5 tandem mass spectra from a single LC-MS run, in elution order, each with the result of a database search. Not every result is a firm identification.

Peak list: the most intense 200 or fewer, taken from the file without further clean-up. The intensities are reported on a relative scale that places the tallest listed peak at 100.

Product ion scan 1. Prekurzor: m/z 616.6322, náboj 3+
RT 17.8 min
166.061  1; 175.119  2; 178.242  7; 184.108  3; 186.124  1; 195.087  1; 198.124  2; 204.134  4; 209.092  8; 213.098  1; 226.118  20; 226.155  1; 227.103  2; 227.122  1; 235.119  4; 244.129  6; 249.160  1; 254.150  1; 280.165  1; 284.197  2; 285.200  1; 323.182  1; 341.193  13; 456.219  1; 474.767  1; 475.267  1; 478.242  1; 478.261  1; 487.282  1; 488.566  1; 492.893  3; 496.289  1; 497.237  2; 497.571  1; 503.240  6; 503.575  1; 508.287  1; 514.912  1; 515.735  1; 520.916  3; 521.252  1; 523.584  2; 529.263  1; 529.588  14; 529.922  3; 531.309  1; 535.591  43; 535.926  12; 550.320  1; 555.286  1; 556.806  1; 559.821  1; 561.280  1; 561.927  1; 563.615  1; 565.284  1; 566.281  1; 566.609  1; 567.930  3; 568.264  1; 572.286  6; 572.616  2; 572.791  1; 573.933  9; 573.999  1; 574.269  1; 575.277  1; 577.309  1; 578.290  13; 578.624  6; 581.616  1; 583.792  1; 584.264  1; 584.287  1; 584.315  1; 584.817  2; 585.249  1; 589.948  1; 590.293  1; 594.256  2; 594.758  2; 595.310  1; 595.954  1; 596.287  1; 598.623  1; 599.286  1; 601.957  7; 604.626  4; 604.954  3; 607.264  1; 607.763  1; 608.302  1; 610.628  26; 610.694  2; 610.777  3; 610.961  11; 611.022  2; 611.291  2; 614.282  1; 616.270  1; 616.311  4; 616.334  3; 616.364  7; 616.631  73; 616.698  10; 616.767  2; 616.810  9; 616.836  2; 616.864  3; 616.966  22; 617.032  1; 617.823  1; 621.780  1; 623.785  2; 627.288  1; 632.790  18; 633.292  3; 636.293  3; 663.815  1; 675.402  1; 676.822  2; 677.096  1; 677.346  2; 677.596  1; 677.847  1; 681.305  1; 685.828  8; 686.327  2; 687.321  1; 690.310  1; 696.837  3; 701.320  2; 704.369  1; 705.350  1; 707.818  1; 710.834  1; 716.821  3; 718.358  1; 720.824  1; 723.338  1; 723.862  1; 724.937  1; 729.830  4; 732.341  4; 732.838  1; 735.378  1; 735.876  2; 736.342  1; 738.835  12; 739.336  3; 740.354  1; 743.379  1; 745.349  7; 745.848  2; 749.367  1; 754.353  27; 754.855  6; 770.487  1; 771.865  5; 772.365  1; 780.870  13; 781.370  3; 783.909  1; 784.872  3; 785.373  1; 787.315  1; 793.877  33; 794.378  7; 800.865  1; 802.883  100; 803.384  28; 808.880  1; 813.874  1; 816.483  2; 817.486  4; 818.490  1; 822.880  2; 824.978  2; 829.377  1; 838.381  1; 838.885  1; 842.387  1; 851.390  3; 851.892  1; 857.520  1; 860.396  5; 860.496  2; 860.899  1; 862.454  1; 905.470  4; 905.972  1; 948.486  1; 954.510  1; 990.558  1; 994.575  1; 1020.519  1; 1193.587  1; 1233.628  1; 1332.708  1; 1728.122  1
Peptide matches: no reliable match

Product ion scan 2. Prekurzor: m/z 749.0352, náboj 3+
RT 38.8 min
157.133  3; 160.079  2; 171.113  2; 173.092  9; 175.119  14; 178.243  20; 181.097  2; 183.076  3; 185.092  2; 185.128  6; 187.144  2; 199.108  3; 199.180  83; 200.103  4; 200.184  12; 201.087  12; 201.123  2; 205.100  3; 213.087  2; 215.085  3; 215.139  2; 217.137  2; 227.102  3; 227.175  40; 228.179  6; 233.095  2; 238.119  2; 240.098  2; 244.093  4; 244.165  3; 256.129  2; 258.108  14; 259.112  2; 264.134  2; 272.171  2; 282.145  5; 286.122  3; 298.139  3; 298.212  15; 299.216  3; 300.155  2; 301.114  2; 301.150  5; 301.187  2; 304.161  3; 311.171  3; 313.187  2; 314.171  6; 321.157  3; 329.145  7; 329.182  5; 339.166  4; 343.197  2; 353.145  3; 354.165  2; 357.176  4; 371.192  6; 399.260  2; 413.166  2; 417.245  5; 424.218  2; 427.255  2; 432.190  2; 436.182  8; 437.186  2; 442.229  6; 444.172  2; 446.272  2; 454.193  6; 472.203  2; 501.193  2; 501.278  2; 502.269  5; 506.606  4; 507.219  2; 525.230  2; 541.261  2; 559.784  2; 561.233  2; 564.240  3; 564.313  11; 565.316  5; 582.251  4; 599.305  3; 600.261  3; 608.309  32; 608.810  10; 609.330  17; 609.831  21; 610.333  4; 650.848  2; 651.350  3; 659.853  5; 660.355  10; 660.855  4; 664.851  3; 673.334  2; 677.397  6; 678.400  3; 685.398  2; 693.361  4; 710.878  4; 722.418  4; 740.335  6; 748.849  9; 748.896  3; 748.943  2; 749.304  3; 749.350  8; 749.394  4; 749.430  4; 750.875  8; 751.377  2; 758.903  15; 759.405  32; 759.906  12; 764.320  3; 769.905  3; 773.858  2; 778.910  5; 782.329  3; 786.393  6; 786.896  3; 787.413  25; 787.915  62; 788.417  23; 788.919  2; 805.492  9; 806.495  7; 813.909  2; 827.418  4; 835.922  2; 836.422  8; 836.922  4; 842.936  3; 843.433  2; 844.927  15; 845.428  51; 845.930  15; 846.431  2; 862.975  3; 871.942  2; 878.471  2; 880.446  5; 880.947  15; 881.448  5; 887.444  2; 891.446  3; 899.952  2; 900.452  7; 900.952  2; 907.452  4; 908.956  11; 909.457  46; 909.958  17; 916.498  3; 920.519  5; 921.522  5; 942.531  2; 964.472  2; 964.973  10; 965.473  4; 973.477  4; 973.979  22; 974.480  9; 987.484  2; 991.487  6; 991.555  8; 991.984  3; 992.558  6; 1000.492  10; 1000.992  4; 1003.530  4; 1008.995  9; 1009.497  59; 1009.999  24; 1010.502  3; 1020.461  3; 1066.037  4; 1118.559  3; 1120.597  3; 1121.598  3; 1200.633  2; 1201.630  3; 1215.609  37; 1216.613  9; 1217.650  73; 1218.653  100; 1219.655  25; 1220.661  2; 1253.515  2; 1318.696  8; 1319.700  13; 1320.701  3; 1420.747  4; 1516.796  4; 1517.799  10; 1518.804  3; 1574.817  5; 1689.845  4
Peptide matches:
1) MTAQELAN(+0.98)GIPDSGHLYASIR	very likely, 90%
Elemental formula: C96H153N27O33S; Explained intensity: 12%; Bond coverage: 15 of 20; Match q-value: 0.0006
Fragment assignments: [(1215.61, "y11"), (608.31, "y11++"), (609.33, "y5"), (175.12, "y1"), (608.81, "y11++ isotope"), (1216.61, "y11 isotope"), (750.88, "y14++"), (786.39, "y15++"), (502.27, "y9++"), (693.36, "y13++"), (1003.53, "y9"), (610.33, "y5 isotope"), (907.45, "y17++"), (722.42, "y6"), (205.10, "a2"), (664.85, "y12++"), (599.31, "y11-H2O++"), (286.12, "b3-H2O"), (1118.56, "y10"), (842.94, "y16++"), (786.90, "y15++ isotope"), (916.50, "y8"), (215.09, "b2-H2O"), (751.38, "y14++ isotope"), (559.78, "y10++"), (561.23, "b5"), (233.10, "b2"), (432.19, "b4"), (446.27, "y4"), (843.43, "y16++ isotope")]

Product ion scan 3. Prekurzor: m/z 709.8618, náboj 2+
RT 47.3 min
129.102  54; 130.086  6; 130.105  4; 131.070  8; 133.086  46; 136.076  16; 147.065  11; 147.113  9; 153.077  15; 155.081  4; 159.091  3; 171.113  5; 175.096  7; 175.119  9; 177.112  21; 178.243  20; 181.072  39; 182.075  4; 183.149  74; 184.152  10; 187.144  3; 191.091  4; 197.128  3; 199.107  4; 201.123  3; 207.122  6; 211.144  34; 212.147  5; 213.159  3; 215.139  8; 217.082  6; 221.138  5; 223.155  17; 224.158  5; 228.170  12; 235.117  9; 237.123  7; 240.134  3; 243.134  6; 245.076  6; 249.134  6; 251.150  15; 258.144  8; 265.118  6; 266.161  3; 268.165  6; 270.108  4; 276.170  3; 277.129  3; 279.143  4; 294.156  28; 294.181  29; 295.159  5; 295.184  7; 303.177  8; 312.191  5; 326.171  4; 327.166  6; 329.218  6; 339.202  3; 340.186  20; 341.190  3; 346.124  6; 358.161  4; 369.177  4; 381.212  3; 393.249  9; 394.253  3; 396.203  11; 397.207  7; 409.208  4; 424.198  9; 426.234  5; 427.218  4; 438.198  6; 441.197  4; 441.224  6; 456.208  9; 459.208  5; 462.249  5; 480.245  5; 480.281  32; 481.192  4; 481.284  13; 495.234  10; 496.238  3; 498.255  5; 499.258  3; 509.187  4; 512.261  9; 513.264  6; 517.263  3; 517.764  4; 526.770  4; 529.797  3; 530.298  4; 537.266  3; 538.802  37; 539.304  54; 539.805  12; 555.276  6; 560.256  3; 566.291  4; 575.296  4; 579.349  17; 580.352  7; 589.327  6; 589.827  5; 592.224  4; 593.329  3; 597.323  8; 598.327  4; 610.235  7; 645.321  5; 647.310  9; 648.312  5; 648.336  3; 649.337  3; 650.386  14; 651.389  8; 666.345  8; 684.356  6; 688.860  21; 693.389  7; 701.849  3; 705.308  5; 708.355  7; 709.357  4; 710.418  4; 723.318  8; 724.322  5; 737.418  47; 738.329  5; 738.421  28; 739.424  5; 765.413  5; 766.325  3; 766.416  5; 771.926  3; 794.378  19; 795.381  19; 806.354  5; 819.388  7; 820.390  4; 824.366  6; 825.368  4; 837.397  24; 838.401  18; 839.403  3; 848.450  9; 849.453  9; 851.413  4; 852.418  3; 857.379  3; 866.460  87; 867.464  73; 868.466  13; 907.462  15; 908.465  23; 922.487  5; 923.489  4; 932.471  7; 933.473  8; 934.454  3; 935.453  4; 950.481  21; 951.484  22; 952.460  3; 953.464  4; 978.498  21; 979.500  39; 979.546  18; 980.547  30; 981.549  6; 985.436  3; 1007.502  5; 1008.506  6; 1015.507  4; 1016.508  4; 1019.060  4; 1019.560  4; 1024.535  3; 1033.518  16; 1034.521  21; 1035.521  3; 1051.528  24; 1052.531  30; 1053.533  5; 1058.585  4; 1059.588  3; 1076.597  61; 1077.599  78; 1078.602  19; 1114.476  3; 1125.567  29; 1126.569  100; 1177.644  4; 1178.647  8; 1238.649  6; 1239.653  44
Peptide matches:
1) (+43.01)-HIFALFNTEQR	toss-up, 40%
Fragment assignments: [(181.07, "b1"), (1125.57, "y9"), (294.16, "b2"), (978.50, "y8"), (794.38, "y6"), (795.38, "y6 isotope"), (907.46, "y7"), (153.08, "a1"), (512.26, "b4"), (175.12, "y1"), (647.31, "y5"), (303.18, "y2"), (441.22, "b3"), (1238.65, "y10"), (513.26, "b4 isotope"), (295.16, "b2 isotope"), (648.31, "y5 isotope"), (182.08, "b1 isotope"), (266.16, "a2")]

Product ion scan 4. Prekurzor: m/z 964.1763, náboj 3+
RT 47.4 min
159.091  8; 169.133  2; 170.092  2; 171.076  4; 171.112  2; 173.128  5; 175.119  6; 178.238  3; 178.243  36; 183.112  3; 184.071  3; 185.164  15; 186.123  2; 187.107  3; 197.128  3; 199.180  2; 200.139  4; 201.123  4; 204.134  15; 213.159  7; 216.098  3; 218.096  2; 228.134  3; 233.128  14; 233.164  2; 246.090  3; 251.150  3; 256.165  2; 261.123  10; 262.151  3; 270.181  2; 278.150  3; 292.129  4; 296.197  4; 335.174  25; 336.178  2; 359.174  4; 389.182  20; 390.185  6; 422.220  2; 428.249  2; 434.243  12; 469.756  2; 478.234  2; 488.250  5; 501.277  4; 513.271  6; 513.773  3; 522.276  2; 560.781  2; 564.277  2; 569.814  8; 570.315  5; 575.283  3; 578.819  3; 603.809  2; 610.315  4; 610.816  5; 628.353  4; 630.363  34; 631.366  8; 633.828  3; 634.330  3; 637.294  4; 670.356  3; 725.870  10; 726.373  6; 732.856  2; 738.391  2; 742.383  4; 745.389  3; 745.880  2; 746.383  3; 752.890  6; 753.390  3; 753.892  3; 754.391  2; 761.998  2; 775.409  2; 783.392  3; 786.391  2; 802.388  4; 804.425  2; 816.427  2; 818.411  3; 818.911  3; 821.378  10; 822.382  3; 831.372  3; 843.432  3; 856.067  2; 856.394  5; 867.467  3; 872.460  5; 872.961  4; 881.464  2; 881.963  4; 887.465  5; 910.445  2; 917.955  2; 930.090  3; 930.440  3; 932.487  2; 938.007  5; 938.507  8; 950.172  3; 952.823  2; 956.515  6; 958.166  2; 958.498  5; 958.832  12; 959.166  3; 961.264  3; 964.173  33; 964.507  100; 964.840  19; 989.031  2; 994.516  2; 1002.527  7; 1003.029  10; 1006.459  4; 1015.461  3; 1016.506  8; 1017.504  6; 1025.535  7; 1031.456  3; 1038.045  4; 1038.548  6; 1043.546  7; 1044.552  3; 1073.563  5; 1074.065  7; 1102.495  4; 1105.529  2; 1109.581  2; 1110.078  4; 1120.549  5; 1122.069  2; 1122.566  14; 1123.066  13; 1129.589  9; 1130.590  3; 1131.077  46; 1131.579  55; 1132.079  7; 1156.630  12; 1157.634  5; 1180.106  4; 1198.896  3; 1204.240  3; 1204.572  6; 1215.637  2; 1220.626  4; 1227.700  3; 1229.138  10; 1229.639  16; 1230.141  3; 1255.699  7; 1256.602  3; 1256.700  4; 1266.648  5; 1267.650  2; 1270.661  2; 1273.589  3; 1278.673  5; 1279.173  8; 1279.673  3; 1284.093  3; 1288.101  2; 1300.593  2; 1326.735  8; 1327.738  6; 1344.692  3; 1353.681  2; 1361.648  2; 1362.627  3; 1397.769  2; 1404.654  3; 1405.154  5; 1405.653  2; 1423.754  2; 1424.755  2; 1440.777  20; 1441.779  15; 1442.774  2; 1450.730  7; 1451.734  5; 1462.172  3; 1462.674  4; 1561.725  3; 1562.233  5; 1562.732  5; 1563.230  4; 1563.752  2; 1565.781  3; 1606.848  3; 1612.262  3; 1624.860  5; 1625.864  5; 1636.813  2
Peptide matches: unknown

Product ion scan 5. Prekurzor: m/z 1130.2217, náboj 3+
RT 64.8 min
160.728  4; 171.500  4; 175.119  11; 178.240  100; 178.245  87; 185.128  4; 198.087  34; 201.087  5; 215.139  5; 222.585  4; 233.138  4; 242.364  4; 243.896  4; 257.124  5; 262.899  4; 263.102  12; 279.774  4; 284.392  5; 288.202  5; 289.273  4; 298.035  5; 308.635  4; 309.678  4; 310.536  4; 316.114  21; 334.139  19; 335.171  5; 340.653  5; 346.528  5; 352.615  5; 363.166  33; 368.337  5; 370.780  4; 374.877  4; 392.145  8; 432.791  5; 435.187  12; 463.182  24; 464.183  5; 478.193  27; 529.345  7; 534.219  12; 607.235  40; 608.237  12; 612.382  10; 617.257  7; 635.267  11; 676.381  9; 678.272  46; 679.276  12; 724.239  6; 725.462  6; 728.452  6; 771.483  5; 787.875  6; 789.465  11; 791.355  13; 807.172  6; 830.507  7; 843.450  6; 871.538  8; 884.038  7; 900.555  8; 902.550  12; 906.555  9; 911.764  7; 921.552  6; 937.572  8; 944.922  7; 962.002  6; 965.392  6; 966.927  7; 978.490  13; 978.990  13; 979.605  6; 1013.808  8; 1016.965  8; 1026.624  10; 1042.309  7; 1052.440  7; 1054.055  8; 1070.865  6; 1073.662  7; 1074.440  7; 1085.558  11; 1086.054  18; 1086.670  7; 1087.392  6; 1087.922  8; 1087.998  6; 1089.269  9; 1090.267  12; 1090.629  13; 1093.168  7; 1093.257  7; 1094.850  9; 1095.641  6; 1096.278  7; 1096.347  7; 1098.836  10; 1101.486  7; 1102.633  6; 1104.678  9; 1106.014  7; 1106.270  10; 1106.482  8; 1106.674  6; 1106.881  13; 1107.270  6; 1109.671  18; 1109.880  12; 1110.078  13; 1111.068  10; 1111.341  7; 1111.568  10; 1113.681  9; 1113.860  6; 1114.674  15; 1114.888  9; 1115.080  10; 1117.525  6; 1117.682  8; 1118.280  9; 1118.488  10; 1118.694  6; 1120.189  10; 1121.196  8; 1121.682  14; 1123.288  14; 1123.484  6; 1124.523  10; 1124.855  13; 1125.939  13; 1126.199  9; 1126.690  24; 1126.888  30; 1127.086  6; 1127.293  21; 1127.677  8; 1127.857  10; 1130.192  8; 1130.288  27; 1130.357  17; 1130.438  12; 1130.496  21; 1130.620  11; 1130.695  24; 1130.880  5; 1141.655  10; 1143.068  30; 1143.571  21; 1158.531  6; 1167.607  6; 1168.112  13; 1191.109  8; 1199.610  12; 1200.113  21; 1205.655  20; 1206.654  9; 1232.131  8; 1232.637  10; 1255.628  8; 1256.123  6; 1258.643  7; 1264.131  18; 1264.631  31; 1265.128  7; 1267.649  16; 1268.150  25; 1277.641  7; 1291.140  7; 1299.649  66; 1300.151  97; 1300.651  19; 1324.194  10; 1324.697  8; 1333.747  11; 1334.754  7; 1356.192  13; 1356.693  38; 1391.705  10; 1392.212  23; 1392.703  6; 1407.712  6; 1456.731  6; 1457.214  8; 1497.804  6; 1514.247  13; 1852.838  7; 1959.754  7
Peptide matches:
1) (+43.01)-TAFDEAIAELDTLNEESYKDSTLIM(+15.99)QLLR	very likely, 90%
Elemental formula: C146H234N36O54S; Explained intensity: 46%; Bond coverage: 19 of 28; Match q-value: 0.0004
Fragment assignments: [(1300.15, "y22++ isotope"), (1299.65, "y22++"), (678.27, "b6"), (607.24, "b5"), (1356.69, "y23++ isotope"), (198.09, "b2-H2O"), (363.17, "b3"), (1264.63, "y21++ isotope"), (1143.07, "y19++"), (478.19, "b4"), (1268.15, "y22-CH4SO++ isotope"), (463.18, "internal AFDE"), (1392.21, "y24++ isotope"), (316.11, "internal DEA"), (1200.11, "y20++ isotope"), (1143.57, "y19++ isotope"), (1205.66, "y10"), (1300.65, "y22++ 2nd isotope"), (334.14, "internal AFD"), (1086.05, "y18++ isotope"), (1264.13, "y21++"), (1267.65, "y22-CH4SO++"), (1356.19, "y23++"), (791.36, "b7"), (978.99, "y16++ isotope"), (1168.11, "y20-CH4SO++ isotope"), (1090.63, "y9"), (978.49, "y16++"), (679.28, "b6 isotope"), (1199.61, "y20++"), (608.24, "b5 isotope"), (902.55, "y7"), (1085.56, "y18++"), (175.12, "y1"), (1333.75, "y11"), (789.47, "y6"), (1026.62, "y9-CH4SO"), (1141.66, "y10-CH4SO"), (612.38, "y5-CH4SO"), (1324.19, "y23-CH4SO++"), (1232.64, "y21-CH4SO++ isotope"), (1111.57, "y19-CH4SO++ isotope"), (1111.07, "y19-CH4SO++"), (1391.71, "y24++"), (1206.65, "y10 isotope"), (676.38, "y5"), (1324.70, "y23-CH4SO++ isotope"), (1255.63, "y21-NH3++"), (392.15, "internal FDE"), (1232.13, "y21-CH4SO++"), (1334.75, "y11 isotope"), (1291.14, "y22-NH3++"), (529.35, "y4"), (1265.13, "y21++ 2nd isotope"), (725.46, "y6-CH4SO"), (1256.12, "y21-NH3++ isotope"), (1392.70, "y24++ 2nd isotope"), (1167.61, "y20-CH4SO++"), (335.17, "a3"), (288.20, "y2"), (464.18, "internal AFDE isotope")]

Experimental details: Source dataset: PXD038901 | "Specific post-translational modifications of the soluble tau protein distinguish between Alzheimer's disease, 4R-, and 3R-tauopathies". The sample under study is from Homo sapiens. Sarkosyl fractionation of cortex; soluble tau immunoprecipitated (HJ8.7), insoluble pellet urea-solubilised; trypsin digestion; nanoLC C18, Orbitrap Fusion Lumos, DDA HCD for PTMs and SureQuant PRM with AQUA peptides for isoforms. Cleaved with trypsin. Instrument: Orbitrap Fusion Lumos (fragmentation by HCD).